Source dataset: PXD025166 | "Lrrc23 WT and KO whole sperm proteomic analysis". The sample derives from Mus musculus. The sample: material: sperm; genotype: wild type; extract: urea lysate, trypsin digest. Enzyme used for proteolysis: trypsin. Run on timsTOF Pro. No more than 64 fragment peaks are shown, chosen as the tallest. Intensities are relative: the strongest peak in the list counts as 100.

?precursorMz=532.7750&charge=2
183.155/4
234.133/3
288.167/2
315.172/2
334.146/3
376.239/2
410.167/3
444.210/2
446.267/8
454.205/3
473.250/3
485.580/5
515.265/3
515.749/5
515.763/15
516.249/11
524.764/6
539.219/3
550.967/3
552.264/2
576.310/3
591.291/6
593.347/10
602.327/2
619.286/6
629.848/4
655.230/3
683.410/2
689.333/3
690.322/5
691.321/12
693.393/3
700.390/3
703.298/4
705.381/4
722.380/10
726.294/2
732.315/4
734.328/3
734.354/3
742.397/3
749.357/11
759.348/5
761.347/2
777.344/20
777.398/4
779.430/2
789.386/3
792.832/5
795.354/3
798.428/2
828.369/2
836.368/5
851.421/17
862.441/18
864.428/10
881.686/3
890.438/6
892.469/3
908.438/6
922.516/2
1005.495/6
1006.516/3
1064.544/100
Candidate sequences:
1) (cam)-REEFASIR, 0.60
2) RE(cam)EFASIR, 0.05
3) another sequence or form, 0.35
Positional isomers that this scan does not fully resolve.
Precursor neutral mass: 1063.535 Da
What each peak is (top candidate):
183.155/4 = none
234.133/3 = none
288.167/2 = y5-H2O++
315.172/2 = a2+
334.146/3 = none
376.239/2 = none
410.167/3 = none
444.210/2 = none
446.267/8 = y4+
454.205/3 = b3-H2O+
473.250/3 = none
485.580/5 = none
515.265/3 = none
515.749/5 = none
515.763/15 = none
516.249/11 = none
524.764/6 = none
539.219/3 = none
550.967/3 = none
552.264/2 = none
576.310/3 = y5-NH3+
591.291/6 = a4+
593.347/10 = y5+
602.327/2 = none
619.286/6 = b4+
629.848/4 = none
655.230/3 = none
683.410/2 = none
689.333/3 = none
690.322/5 = b5+
691.321/12 = none
693.393/3 = none
700.390/3 = none
703.298/4 = none
705.381/4 = none
722.380/10 = y6+
726.294/2 = none
732.315/4 = none
734.328/3 = none
734.354/3 = none
742.397/3 = none
749.357/11 = a6+
759.348/5 = b6-H2O+
761.347/2 = none
777.344/20 = b6+
777.398/4 = none
779.430/2 = none
789.386/3 = none
792.832/5 = none
795.354/3 = none
798.428/2 = none
828.369/2 = none
836.368/5 = none
851.421/17 = y7+
862.441/18 = a7+
864.428/10 = none
881.686/3 = none
890.438/6 = b7+
892.469/3 = none
908.438/6 = none
922.516/2 = none
1005.495/6 = none
1006.516/3 = none
1064.544/100 = prec+